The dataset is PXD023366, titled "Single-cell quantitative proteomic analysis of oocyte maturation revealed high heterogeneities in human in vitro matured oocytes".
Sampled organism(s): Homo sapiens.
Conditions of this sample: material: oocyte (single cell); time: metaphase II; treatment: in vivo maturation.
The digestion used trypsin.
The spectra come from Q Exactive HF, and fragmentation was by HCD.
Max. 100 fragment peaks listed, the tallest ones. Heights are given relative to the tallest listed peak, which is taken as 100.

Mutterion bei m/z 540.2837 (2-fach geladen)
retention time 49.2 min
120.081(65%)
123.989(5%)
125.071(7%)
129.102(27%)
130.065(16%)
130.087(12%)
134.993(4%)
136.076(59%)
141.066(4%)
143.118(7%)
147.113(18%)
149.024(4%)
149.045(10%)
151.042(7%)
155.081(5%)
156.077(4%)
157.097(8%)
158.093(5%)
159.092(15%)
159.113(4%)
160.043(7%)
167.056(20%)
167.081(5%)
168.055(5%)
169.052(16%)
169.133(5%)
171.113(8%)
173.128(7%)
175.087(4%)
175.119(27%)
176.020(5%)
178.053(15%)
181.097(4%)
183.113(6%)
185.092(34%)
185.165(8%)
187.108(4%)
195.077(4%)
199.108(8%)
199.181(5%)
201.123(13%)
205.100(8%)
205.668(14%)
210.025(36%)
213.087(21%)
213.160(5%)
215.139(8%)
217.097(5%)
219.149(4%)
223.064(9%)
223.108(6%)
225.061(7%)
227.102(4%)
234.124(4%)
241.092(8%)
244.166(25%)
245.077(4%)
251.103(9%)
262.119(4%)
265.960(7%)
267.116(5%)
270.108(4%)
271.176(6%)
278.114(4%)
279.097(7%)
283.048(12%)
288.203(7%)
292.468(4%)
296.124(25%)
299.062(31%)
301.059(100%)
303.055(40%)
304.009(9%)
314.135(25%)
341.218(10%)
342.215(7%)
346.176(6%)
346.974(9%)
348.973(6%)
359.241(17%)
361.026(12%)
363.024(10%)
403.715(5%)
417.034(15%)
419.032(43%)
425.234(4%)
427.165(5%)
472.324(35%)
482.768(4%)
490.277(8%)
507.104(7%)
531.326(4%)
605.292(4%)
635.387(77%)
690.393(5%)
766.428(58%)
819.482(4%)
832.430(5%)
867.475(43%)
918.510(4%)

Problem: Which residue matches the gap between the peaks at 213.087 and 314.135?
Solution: The difference is 101.048, which corresponds to threonine (T), residue mass 101.048.

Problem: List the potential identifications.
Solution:
#1 DPTMYLALR	99%

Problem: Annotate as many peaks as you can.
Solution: [(136.076, "Imm-Y"), (158.093, "y1-NH3"), (175.119, "y1"), (185.092, "a2"), (195.077, "b2-H2O"), (213.087, "b2"), (271.176, "y2-NH3"), (288.203, "y2"), (296.124, "b3-H2O"), (314.135, "b3"), (342.215, "y3-NH3"), (359.241, "y3"), (425.234, "y7-H2O 2+"), (427.165, "b4-H2O"), (472.324, "y4"), (482.768, "y8 2+"), (635.387, "y5"), (766.428, "y6"), (867.475, "y7")]

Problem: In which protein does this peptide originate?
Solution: Lysine-specific histone demethylase 2 (KDM1B, Q8NB78), residues 303 to 311.

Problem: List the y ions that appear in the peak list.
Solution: y1, y2, y3, y4, y5, y6, y7 and y8.